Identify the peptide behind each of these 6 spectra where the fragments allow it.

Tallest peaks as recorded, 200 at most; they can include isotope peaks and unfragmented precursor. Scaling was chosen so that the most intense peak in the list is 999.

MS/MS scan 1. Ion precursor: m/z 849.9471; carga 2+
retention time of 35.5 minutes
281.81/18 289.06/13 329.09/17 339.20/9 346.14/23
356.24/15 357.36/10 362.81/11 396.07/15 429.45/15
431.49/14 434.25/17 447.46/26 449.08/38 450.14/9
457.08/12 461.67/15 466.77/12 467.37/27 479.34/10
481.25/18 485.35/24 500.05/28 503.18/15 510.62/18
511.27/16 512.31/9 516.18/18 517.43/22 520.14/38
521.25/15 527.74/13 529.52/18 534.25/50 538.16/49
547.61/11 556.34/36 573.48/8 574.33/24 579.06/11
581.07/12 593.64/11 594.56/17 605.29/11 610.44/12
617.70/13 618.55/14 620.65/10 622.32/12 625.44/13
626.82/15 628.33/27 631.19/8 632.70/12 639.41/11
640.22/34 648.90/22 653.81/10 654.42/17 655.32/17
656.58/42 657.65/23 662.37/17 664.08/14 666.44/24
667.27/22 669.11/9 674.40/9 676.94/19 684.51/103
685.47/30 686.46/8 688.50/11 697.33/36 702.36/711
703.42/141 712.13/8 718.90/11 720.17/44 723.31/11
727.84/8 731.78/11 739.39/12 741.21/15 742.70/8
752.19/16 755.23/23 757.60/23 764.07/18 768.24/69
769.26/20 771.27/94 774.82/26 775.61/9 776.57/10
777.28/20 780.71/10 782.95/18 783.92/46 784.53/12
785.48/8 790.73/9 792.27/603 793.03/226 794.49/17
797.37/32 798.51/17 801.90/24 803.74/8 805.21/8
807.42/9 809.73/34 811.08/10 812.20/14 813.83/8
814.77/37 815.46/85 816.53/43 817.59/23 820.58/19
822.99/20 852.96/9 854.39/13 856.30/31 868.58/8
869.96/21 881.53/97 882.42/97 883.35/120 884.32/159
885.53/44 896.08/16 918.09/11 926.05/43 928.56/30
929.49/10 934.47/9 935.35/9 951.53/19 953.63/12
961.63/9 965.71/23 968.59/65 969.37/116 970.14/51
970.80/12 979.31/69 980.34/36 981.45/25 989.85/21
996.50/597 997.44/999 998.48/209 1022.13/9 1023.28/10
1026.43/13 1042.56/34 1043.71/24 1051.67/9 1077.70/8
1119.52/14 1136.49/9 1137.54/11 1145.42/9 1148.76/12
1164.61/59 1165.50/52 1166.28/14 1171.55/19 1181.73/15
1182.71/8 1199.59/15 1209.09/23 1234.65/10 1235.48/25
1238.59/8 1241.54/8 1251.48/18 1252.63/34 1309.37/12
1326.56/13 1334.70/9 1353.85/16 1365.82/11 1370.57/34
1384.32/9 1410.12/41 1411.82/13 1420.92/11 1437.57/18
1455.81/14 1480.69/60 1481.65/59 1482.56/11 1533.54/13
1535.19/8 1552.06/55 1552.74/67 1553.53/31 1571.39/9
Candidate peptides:
- DGRGAAQ(+0.98)NIIPASTGAAK (0.65)
- DGRGAAQN(+0.98)IIPASTGAAK (0.30)
Measured neutral mass: 1697.880 Da
Assigned peaks under the best match: 346.14 = y4+, 534.25 = y6+, 640.22 = b7-NH3+, 702.36 = y8+, 703.42 = y8+ isotope, 771.27 = b8+, 792.27 = y17++, 797.37 = y9-H2O+, 798.51 = y9-H2O+ isotope, 815.46 = y9+, 816.53 = y9+ isotope, 884.32 = b9+, 928.56 = y10+, 929.49 = y10+ isotope, 969.37 = a10+, 997.44 = b10+, 998.48 = b10+ isotope, 1042.56 = y11+, 1043.71 = y11+ isotope, 1165.50 = b12+, 1235.48 = b13-NH3+, 1252.63 = b13+, 1370.57 = y15+, 1481.65 = b16+, 1482.56 = b16+ isotope, 1552.74 = b17+

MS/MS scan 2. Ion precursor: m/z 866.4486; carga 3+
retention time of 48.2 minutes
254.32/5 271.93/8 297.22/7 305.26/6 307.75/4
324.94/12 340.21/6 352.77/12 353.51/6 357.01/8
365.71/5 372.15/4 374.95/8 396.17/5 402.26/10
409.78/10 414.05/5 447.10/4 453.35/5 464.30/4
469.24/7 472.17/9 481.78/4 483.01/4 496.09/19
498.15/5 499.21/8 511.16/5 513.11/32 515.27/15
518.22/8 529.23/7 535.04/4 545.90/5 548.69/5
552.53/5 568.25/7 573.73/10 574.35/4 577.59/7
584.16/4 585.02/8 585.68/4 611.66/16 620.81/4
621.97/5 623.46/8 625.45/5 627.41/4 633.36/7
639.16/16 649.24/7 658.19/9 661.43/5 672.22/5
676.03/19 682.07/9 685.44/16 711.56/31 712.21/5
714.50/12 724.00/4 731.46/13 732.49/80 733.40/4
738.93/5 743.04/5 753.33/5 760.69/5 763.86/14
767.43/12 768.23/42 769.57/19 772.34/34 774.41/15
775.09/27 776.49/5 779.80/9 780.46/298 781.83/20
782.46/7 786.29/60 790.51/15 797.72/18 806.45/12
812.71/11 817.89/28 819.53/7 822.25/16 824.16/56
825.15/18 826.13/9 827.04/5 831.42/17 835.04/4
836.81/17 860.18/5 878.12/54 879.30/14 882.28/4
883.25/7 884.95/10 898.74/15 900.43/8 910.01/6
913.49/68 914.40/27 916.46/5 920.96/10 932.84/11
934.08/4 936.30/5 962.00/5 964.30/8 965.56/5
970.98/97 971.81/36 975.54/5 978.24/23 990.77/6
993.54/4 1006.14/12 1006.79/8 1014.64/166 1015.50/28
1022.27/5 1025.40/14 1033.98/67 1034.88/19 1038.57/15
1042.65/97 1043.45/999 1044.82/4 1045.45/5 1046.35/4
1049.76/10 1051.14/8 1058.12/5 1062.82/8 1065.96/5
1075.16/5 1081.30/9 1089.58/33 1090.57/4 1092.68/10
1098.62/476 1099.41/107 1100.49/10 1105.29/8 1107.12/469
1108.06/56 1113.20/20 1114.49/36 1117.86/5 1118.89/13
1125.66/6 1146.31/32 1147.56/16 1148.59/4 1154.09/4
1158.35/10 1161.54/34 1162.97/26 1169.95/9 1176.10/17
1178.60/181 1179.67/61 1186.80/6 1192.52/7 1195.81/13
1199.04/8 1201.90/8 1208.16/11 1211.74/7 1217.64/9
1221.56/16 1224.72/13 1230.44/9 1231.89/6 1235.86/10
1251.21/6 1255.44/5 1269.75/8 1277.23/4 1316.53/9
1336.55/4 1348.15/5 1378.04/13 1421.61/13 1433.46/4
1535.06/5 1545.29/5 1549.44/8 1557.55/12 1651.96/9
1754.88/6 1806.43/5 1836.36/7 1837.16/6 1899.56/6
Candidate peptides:
- AGLE(+14.02)QGSDAGYLAESQKFGELALTK (0.90)
Species: Mus musculus
Measured neutral mass: 2596.324 Da
Assigned peaks: 513.11 = b5+, 711.56 = y13++, 732.49 = b15++, 768.23 = y14++, 772.34 = b8+, 780.46 = y22-NH3+++ or y22-H2O+++, 786.29 = y22+++, 878.12 = y16++, 913.49 = y17++, 970.98 = y18++, 1014.64 = y19++, 1033.98 = y20-H2O++, 1043.45 = y20++, 1107.12 = y21++, 1178.60 = y22++

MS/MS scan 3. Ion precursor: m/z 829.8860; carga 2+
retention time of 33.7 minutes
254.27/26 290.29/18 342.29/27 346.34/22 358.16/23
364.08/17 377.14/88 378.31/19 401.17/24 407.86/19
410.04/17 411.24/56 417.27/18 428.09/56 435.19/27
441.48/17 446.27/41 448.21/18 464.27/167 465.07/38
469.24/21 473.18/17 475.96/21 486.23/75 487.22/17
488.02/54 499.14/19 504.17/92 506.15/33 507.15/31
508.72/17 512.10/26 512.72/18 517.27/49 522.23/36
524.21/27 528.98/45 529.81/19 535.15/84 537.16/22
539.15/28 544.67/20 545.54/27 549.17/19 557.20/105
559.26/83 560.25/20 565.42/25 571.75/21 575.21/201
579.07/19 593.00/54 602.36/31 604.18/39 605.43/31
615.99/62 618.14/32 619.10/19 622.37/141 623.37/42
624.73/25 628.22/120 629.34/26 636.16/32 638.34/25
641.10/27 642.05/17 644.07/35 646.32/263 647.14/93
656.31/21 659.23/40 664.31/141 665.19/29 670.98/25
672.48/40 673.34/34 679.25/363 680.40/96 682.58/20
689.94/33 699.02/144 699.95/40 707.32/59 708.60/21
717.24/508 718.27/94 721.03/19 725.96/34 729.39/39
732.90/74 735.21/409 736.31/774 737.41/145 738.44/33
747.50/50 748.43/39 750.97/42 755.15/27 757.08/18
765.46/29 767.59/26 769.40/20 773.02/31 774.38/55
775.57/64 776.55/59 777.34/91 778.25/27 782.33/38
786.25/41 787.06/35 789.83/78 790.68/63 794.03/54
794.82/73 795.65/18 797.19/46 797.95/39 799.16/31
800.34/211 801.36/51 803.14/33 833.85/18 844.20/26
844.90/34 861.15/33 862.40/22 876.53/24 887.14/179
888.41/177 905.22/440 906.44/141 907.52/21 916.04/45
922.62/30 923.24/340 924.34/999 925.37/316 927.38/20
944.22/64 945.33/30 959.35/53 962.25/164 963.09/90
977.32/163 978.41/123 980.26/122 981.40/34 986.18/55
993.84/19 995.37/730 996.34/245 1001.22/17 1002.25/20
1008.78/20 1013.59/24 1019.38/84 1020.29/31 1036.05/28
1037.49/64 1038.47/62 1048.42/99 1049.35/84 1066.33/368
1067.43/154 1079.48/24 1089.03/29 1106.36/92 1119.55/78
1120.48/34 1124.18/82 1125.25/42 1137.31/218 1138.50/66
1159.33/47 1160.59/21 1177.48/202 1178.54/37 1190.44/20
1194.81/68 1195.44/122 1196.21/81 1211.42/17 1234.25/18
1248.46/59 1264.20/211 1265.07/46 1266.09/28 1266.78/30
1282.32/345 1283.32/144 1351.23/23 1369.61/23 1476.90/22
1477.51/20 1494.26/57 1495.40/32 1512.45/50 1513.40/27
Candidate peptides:
- GTSFEAAATSGGSASSE(+14.02)K (0.85)
Species: Mus musculus
Measured neutral mass: 1657.757 Da
Assigned peaks: 377.14 = y3+, 378.31 = y3+ isotope, 464.27 = y4+, 465.07 = y4+ isotope, 504.17 = b5-H2O+, 522.23 = b5+, 535.15 = y5+, 575.21 = b6-H2O+, 622.37 = y6+, 623.37 = y6+ isotope, 636.16 = a7+, 646.32 = b7-H2O+, 647.14 = b7-H2O+ isotope, 664.31 = b7+, 665.19 = b7+ isotope, 679.25 = y7+, 680.40 = y7+ isotope, 717.24 = b8-H2O+, 718.27 = b8-H2O+ isotope, 735.21 = b8+, 736.31 = y8+, 737.41 = y8+ isotope, 905.22 = b10-H2O+, 923.24 = b10+, 924.34 = y10+, 925.37 = y10+ isotope, 962.25 = b11-H2O+, 963.09 = b11-H2O+ isotope, 977.32 = y11-H2O+, 978.41 = y11-H2O+ isotope, 980.26 = b11+, 981.40 = b11+ isotope, 995.37 = y11+, 996.34 = y11+ isotope, 1019.38 = b12-H2O+, 1020.29 = b12-H2O+ isotope, 1037.49 = b12+, 1048.42 = y12-H2O+, 1049.35 = y12-H2O+ isotope, 1066.33 = y12+, 1067.43 = y12+ isotope, 1106.36 = b13-H2O+, 1124.18 = b13+, 1125.25 = b13+ isotope, 1137.31 = y13+, 1138.50 = y13+ isotope, 1177.48 = b14-H2O+, 1178.54 = b14-H2O+ isotope, 1195.44 = b14+, 1248.46 = y14-H2O+, 1282.32 = b15+, 1283.32 = b15+ isotope, 1369.61 = b16+, 1512.45 = b17+, 1513.40 = b17+ isotope

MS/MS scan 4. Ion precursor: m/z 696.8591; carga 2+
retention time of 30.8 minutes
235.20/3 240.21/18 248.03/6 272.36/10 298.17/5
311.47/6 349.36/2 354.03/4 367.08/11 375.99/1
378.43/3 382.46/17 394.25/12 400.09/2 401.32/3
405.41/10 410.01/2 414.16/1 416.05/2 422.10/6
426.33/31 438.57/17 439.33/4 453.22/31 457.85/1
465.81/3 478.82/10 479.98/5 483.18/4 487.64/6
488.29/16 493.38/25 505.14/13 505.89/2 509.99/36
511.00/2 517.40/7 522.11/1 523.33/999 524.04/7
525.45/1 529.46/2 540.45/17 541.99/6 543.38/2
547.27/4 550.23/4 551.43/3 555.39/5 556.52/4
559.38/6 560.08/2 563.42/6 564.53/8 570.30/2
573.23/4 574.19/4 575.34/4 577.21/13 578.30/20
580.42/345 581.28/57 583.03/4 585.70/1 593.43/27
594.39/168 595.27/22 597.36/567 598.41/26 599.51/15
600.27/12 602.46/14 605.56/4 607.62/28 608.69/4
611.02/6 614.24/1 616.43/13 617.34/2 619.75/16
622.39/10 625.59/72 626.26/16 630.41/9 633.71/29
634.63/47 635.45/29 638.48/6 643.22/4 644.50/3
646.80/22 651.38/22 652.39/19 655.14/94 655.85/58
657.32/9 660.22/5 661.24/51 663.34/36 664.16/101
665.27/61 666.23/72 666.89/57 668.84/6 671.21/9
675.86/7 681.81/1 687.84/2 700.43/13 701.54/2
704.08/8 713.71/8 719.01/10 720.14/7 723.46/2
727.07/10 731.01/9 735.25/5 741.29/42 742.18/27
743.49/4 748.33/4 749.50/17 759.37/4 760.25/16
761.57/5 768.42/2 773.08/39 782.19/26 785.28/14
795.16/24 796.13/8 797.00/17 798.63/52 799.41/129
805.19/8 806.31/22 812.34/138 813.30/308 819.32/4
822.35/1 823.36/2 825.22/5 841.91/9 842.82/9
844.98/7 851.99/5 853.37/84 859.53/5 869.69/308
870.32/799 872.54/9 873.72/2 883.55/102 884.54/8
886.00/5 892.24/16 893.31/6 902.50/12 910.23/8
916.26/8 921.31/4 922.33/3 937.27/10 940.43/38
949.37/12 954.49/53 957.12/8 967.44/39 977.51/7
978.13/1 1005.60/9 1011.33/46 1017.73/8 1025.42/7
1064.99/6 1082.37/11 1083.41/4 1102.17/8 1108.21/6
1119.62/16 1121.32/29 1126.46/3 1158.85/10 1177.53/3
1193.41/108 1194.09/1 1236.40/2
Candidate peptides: unassigned
Measured neutral mass: 1391.704 Da

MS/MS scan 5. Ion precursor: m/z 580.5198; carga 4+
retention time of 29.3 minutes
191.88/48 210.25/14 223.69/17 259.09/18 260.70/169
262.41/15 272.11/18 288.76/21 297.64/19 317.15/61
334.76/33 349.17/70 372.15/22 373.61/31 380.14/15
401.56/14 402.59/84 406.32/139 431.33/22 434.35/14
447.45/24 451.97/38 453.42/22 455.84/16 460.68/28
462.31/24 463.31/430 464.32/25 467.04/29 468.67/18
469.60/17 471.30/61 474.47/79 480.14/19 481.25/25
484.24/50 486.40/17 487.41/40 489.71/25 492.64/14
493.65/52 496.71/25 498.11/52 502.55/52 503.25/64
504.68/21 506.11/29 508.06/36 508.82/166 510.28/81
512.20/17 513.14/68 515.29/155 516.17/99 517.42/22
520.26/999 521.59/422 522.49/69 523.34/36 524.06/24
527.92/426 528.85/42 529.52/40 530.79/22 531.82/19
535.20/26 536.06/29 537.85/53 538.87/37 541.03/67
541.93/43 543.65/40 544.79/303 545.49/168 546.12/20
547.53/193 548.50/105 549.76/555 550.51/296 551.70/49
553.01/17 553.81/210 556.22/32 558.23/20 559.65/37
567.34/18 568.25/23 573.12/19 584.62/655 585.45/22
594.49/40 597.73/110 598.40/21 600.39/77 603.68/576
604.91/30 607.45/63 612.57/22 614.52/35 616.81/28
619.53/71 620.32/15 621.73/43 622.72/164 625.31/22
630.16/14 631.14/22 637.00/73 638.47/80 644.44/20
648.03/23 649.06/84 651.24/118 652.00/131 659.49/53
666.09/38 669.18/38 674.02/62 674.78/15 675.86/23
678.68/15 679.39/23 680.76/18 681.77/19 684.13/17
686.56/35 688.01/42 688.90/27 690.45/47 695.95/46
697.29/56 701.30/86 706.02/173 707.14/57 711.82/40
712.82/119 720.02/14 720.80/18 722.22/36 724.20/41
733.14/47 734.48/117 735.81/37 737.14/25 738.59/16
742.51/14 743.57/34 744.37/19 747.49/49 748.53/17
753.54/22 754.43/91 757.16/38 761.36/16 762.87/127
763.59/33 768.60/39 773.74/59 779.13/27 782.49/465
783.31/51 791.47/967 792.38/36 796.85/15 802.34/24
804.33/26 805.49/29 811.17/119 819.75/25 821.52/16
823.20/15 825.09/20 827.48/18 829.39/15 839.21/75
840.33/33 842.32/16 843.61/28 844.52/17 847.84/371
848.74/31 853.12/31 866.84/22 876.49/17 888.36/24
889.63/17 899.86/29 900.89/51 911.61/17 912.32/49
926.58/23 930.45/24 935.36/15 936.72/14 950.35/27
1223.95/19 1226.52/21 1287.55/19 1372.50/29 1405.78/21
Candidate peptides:
- (+57.02)-QFTSSSSMKGSC(+57.02)GIGGGIGGGSSR (0.30)
- QFTSSSSMK(+57.02)GSC(+57.02)GIGGGIGGGSSR (0.15)
Measured neutral mass: 2318.050 Da
Assigned peaks under the best match: 260.70 = y6++, 406.32 = y4+, 463.31 = y5+, 464.32 = y5+ isotope, 520.26 = y6+, 521.59 = b9++, 549.76 = b10++, 690.45 = y8+, 747.49 = y9+, 748.53 = y9+ isotope, 754.43 = a7+, 782.49 = b7+, 783.31 = b7+ isotope

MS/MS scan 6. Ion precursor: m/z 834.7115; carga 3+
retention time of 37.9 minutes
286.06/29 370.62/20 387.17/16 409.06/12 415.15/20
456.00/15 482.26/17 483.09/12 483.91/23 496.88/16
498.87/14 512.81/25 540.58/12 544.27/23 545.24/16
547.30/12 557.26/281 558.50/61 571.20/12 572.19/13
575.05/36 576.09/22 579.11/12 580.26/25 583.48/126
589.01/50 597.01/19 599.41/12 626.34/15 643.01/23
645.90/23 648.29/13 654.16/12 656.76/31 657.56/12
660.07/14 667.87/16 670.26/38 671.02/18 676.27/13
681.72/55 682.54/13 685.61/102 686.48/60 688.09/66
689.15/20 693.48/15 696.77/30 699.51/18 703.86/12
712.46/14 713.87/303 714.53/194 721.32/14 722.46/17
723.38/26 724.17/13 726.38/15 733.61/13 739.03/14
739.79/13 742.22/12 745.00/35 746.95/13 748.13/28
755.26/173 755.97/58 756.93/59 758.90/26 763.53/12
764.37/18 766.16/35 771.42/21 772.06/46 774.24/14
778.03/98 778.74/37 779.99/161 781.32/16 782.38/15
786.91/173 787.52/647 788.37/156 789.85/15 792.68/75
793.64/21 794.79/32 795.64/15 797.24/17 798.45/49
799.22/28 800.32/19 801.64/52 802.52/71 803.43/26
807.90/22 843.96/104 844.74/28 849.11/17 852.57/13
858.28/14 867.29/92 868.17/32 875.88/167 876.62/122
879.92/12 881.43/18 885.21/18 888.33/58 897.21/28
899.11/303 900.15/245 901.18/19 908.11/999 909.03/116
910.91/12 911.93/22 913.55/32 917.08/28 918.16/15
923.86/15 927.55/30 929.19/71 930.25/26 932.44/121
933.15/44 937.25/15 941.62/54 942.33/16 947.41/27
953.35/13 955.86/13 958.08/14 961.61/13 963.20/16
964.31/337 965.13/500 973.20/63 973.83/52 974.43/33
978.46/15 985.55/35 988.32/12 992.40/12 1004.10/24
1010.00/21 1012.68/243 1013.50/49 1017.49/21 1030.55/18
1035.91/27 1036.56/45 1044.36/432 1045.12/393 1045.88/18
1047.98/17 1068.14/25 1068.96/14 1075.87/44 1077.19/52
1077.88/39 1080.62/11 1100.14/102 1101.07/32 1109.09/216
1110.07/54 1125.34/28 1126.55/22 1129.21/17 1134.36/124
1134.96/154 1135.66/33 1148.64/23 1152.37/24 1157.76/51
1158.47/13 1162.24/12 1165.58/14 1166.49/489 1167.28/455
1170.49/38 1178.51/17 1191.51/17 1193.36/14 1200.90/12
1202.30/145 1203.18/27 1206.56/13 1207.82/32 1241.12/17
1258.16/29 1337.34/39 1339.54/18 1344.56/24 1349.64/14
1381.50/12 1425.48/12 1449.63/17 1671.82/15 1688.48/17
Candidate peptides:
- VADEC(+57.02)IQIM(+31.99)GGMGFM(+15.99)KEPGVER (0.50)
- VADEC(+57.02)IQIMGGM(+31.99)GFM(+15.99)KEPGVER (0.30)
- VADEC(+57.02)IQIM(+31.99)GGM(+15.99)GFMKEPGVER (0.05)
Species: Mus musculus
Measured neutral mass: 2501.113 Da
Assigned peaks under the best match: 415.15 = b4+, 557.26 = y5+, 583.48 = y10++, 670.26 = b6-H2O+, 778.03 = y20+++, 787.52 = y14++, 843.96 = y15++, 899.11 = y16-H2O++, 908.11 = y16++, 964.31 = y17++, 1044.36 = y18++, 1100.14 = b20++ or y19-H2O++, 1109.09 = y19++, 1166.49 = y20++, 1202.30 = y21++

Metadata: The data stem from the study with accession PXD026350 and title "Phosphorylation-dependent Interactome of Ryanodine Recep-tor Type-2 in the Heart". Material from Mus musculus was analysed. The study maps proteins that bind the cardiac ryanodine receptor RyR2 in mouse ventricles and asks how phosphorylation at serine 2814 changes these interactions. Wild-type ventricular lysates were pulled down with anti-RyR2 antibody, IgG isotype control or beads only. Parallel anti-RyR2 pull-downs were done from wild-type, S2814A (non-phosphorylatable) and S2814D (phosphomimetic) knock-in mice. Recorded for this sample: material: heart ventricle lysate. Digestion protease: trypsin. Recorded with CID fragmentation (instrument: LTQ Orbitrap Discovery). Fragments were measured at unit resolution, so match them within 0.5 m/z.